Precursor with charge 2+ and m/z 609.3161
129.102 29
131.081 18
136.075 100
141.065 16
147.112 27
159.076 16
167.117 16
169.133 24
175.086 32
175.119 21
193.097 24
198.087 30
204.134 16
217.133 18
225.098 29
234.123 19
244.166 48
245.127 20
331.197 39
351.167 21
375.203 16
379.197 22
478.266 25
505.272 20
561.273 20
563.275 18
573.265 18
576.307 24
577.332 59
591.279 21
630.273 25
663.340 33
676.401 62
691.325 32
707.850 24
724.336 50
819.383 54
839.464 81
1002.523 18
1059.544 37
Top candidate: GTGYYVVFSPK (confidence 99%)
Mods: none | Error: +4.0 ppm | Explained intensity: 49% | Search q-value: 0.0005 | Protein match: A disintegrin and metalloproteinase with thrombospondin motifs 5 (Adamts5, Q9R001) | Location: 673-683 | Taxon: Mus musculus | Precursor neutral mass: 1216.618 Da | Order taken from the database: G1-T2
Interpreted peaks: 129.102 is y1-H2O+; 131.081 is a2+; 136.075 is imm. Y; 141.065 is b2-H2O+; 147.112 is y1+; 159.076 is b2+; 198.087 is b3-H2O+; 244.166 is y2+; 331.197 is y3+; 478.266 is y4+; 577.332 is y5+; 676.401 is y6+; 839.464 is y7+; 1002.523 is y8+; 1059.544 is y9+

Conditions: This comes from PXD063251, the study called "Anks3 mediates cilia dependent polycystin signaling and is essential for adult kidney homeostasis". The sample analysed here came from Mus musculus. The sample: strain: Pkd1 flox/flox; Pax8rtTA; TetOCre; material: primary kidney cell culture; extract: anti-Anks3 immunoprecipitate, 75 kDa gel band. Proteins were cut into peptides with trypsin. The instrument used was Q Exactive Plus.